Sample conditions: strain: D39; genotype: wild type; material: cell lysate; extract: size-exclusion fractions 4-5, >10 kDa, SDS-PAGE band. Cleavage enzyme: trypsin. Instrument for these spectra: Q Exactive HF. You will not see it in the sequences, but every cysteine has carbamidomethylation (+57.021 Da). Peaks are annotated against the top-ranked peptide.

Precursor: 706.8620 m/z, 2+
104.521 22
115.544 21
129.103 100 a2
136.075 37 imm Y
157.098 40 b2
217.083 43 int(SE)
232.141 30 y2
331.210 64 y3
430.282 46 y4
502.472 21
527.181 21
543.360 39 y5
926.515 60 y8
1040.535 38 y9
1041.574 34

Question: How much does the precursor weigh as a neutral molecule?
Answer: Neutral mass = 2 × (m/z − 1.00728) = 1411.709 Da.

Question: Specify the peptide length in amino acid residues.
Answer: It contains 13 residues.

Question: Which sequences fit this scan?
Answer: GVSENGYYLVVGR (prob. 99%)

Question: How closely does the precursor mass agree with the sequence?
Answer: The error is -0.1 ppm, given a calculated m/z of 706.8621.

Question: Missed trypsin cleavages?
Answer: No, none.

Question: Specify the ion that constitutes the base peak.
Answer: You are looking at a2 at m/z 129.103, which corresponds to the first 2 residues (GV), charge 1+, minus CO.

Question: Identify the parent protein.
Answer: Cps2T (cps2T, Q9ZII4, Streptococcus pneumoniae), residues 214 to 226.